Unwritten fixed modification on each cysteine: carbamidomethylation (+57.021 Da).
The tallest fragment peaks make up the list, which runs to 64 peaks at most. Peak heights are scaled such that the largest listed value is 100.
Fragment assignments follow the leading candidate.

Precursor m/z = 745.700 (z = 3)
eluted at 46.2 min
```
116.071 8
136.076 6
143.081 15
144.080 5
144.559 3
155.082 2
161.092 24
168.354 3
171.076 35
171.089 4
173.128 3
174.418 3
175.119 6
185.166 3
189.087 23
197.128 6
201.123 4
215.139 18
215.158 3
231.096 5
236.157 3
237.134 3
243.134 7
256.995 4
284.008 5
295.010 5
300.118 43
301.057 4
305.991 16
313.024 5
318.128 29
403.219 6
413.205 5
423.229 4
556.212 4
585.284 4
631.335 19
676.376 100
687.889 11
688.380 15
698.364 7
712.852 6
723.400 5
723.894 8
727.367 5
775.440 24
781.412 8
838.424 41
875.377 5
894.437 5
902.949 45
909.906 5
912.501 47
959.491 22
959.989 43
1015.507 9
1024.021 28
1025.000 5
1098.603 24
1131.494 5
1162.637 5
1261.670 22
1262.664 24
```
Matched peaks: 175.119 = y1, 676.376 = y6, 775.440 = y7, 912.501 = y8, 1098.603 = y10, 1261.670 = y11, 631.335 = y11²⁺, 687.889 = y12²⁺, 723.400 = y13²⁺, 838.424 = y15²⁺, 902.949 = y16²⁺, 959.491 = y17²⁺, 1024.021 = y18²⁺, 189.087 = b2, 318.128 = b3, 894.437 = y16-NH3²⁺, 1015.507 = y18-NH3²⁺, 171.076 = b2-H2O, 300.118 = b3-H2O, 413.205 = b4-H2O, 161.092 = a2, 197.128 = internal VP, 215.139 = internal EL-CO, 231.096 = internal TE, 237.134 = internal VH, 243.134 = internal EL, 136.076 = Y immonium, 959.989 = y17²⁺ M+1, 1262.664 = y11 M+1
Interpretation: STELEDDAIYSVHVPAGLYR
Conf.: confident, 99%
Other possibilities: none close
Modified residues: none
Chemical formula: C99H151N25O34
Monoisotopic mass: 2234.0855 Da
Share of listed intensity explained: 78%
From protein: ARF GTPase-activating protein GIT1 (GIT1, Q9Y2X7)
Species: Homo sapiens

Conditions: This one is from Homo sapiens. The fragments were produced by HCD.